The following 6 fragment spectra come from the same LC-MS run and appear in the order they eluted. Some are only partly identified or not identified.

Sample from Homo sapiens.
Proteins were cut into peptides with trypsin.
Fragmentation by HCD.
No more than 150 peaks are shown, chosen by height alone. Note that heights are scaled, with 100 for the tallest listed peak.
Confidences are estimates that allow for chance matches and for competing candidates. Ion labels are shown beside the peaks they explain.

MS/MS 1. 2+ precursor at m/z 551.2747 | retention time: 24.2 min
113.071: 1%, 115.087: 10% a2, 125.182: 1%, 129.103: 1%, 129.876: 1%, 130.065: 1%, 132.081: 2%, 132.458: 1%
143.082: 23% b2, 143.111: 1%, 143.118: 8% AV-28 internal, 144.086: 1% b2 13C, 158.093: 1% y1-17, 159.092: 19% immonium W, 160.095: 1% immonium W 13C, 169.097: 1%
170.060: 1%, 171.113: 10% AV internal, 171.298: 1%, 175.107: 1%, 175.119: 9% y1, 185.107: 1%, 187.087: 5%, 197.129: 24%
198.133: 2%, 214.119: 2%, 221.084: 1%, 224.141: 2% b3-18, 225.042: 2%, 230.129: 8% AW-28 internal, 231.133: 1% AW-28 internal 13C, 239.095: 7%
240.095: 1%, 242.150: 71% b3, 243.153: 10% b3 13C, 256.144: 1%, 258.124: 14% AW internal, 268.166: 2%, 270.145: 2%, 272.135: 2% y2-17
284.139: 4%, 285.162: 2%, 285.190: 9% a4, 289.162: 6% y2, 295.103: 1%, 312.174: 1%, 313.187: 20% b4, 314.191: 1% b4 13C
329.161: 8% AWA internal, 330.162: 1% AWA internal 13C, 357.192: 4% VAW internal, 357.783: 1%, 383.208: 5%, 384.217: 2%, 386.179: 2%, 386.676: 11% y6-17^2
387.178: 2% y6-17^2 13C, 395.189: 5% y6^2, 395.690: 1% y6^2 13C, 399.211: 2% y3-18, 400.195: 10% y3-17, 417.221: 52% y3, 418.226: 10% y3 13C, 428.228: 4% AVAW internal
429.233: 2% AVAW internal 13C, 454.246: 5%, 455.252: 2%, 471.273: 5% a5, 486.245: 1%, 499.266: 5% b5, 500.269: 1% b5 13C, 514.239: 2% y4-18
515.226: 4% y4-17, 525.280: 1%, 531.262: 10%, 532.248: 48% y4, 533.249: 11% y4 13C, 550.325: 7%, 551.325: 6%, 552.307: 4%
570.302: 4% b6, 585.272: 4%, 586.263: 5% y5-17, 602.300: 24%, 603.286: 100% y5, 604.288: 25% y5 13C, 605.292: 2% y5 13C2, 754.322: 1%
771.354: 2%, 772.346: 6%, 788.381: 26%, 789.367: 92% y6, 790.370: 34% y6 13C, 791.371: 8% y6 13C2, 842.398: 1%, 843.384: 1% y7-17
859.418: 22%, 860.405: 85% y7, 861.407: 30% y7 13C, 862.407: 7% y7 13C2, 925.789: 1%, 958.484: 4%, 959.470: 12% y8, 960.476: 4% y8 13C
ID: AAVAWAN(deam)QNR
How sure: 0.99
Molecular formula: C47H72N16O15; Precursor error: -1.3 ppm; Cleavages seen: 8 of 9

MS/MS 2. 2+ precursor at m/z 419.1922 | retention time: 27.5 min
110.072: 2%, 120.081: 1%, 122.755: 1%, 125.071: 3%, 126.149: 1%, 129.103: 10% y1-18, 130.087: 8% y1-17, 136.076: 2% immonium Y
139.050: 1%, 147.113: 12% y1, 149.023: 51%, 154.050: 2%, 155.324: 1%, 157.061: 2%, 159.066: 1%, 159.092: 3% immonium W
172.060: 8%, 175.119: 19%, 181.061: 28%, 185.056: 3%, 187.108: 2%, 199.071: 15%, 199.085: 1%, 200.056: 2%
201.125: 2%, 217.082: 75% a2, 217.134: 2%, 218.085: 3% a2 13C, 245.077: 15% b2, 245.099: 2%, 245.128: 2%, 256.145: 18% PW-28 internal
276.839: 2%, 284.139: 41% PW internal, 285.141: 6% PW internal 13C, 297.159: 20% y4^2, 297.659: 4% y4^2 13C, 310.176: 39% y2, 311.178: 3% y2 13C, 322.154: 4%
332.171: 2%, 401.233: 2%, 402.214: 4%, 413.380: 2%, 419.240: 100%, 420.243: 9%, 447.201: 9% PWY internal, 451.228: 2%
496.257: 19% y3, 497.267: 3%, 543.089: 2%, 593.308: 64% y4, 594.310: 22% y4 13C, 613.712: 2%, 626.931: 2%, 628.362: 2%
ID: DQ(deam)PWYK
How sure: 0.95
Molecular formula: C40H52N8O12; Precursor error: -0.7 ppm; Cleavages seen: 4 of 5

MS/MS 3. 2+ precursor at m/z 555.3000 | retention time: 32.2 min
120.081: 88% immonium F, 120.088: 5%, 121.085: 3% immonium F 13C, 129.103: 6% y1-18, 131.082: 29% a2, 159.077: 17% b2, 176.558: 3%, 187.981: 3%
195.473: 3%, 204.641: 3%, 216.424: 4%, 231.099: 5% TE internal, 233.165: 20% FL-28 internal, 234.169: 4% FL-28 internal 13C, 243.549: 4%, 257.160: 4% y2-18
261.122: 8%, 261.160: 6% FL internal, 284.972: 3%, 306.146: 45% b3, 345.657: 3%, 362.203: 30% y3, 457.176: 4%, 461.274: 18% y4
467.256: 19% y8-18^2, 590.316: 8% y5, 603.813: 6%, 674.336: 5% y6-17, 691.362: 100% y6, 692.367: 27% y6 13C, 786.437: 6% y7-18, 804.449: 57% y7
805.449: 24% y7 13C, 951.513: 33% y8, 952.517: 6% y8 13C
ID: SAFLTEVSQK
How sure: 0.90
Molecular formula: C49H80N12O17; Precursor error: +8.1 ppm; Cleavages seen: 6 of 9

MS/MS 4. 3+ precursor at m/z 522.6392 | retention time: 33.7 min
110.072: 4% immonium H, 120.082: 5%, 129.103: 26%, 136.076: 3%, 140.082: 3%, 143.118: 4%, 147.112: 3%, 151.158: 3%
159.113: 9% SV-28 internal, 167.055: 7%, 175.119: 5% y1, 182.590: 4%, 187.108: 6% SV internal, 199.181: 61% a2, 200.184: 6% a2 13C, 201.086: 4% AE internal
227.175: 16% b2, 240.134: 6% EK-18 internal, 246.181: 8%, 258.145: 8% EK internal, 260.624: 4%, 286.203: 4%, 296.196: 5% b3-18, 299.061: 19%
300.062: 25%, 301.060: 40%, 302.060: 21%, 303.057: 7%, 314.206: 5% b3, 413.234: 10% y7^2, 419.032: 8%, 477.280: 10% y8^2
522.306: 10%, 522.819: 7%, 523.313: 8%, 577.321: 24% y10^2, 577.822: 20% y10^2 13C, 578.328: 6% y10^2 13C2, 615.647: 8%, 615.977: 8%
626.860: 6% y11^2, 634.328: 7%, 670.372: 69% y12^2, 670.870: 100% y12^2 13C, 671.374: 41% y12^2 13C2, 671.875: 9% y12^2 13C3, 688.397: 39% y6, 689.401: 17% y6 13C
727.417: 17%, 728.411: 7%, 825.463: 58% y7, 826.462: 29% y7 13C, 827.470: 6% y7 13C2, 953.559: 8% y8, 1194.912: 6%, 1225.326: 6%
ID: LLSVAEKHGLTLER
How sure: 0.99
Molecular formula: C69H120N20O21; Precursor error: +1.3 ppm; Cleavages seen: 7 of 13

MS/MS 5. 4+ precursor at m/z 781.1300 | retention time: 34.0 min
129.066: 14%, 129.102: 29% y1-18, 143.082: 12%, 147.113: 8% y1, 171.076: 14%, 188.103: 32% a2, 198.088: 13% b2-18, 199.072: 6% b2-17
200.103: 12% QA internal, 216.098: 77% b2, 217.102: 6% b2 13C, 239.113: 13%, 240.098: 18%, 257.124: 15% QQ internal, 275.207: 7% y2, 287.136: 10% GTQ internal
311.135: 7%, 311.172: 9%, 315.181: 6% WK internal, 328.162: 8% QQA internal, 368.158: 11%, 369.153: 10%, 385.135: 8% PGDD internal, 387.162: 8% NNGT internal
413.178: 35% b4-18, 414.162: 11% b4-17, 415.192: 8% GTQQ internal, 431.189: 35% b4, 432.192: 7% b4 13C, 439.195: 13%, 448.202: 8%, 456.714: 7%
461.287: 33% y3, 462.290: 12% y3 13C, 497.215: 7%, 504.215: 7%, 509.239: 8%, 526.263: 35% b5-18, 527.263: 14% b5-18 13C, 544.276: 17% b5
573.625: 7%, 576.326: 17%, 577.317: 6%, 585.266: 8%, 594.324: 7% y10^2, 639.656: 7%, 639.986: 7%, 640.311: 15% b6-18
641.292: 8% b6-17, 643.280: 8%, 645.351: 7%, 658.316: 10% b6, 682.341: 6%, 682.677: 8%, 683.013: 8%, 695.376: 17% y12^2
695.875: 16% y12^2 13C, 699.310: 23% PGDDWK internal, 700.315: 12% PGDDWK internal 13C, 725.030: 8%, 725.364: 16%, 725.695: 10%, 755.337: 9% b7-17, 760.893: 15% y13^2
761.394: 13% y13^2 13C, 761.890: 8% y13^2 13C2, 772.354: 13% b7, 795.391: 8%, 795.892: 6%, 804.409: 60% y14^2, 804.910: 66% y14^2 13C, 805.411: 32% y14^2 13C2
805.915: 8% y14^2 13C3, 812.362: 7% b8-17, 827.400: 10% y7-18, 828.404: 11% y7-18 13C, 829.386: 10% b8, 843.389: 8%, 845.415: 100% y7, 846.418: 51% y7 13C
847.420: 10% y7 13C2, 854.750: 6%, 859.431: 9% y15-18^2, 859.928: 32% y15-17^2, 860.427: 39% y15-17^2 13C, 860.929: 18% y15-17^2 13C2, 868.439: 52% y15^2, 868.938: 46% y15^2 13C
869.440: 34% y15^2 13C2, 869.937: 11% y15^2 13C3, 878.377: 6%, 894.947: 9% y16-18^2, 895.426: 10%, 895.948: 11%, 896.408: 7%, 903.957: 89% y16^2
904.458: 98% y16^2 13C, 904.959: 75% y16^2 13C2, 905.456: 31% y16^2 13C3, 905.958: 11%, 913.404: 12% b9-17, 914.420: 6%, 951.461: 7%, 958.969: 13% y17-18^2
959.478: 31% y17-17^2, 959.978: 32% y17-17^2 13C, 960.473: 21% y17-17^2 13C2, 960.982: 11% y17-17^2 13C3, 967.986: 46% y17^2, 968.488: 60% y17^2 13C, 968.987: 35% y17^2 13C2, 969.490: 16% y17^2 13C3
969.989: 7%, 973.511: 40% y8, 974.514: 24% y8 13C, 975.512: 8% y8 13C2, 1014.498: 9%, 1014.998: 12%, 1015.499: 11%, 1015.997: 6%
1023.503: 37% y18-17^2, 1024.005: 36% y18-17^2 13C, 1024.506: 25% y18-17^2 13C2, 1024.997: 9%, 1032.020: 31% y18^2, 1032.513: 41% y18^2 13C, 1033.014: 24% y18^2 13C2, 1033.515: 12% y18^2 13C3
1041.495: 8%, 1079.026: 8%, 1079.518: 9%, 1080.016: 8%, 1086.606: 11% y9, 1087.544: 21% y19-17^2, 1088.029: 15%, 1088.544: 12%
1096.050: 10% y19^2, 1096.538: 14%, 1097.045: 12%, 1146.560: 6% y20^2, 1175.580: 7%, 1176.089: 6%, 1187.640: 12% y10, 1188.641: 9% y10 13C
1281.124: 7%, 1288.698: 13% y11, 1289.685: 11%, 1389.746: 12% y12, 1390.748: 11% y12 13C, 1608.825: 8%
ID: NTNTINNGTQQQAQSMTTTIKPGDDWKK at M+1
How sure: 0.85
Molecular formula: C129H210N40O48S; Cleavages seen: 22 of 27

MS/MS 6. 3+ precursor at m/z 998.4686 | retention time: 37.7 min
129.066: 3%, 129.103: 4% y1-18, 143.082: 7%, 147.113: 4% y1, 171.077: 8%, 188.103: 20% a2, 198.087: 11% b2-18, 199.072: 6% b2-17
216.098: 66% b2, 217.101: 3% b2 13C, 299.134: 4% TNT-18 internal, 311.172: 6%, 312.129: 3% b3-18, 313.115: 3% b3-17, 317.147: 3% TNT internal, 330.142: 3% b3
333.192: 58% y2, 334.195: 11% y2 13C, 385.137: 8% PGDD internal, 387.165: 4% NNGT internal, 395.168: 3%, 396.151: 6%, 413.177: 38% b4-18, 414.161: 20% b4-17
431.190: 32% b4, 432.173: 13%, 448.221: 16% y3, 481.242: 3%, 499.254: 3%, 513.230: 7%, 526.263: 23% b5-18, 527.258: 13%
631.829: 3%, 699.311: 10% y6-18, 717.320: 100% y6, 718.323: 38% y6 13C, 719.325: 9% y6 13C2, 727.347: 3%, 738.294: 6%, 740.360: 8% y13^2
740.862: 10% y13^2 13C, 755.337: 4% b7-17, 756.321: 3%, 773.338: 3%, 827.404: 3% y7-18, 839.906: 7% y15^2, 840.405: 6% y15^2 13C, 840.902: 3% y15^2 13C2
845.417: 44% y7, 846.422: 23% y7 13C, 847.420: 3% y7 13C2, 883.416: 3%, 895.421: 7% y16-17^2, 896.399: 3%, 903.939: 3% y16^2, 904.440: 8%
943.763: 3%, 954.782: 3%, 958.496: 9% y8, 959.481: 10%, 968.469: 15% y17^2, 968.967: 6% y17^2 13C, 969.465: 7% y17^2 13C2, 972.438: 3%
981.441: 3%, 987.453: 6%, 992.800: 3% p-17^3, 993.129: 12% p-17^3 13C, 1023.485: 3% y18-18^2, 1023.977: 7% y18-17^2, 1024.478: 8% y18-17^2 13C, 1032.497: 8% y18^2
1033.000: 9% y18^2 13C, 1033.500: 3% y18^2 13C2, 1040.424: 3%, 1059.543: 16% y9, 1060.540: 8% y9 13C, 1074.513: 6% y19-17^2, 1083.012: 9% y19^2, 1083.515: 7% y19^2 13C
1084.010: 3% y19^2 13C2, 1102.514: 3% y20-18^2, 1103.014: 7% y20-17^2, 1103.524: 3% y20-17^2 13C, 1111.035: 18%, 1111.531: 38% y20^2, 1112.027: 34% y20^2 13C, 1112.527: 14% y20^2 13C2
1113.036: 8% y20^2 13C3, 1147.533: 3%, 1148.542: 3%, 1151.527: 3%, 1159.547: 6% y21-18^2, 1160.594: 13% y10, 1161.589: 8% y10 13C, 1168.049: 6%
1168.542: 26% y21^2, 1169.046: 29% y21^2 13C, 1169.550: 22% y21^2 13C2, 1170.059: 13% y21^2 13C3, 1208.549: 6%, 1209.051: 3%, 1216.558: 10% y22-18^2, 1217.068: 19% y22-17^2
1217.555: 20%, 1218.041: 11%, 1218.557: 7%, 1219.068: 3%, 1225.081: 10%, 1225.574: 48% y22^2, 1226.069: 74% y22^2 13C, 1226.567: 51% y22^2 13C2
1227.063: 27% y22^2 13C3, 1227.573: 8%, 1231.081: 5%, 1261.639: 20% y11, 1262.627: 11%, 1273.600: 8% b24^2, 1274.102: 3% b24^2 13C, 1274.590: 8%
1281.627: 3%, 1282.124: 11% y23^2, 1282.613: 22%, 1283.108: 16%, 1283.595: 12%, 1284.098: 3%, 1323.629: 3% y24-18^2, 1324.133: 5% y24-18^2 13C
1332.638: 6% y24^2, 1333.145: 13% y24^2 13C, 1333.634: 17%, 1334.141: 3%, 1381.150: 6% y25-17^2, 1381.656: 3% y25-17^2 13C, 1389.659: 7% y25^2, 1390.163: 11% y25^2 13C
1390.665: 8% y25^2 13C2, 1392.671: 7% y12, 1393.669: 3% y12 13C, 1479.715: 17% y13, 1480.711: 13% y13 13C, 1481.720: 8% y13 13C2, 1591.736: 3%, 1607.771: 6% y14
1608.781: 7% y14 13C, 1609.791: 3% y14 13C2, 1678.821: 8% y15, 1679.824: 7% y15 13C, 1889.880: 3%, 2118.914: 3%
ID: NTNTINNGTQQ(deam)QAQSMTTTIKPGDDWK
How sure: 0.45
Other candidates: NTNTINN(deam)GTQQQAQSMTTTIKPGDDWK (0.25); NTNTINNGTQQQ(deam)AQSMTTTIKPGDDWK (0.15); NTNTINNGTQ(deam)QQAQSMTTTIKPGDDWK (0.10)
The site of the modification is ambiguous.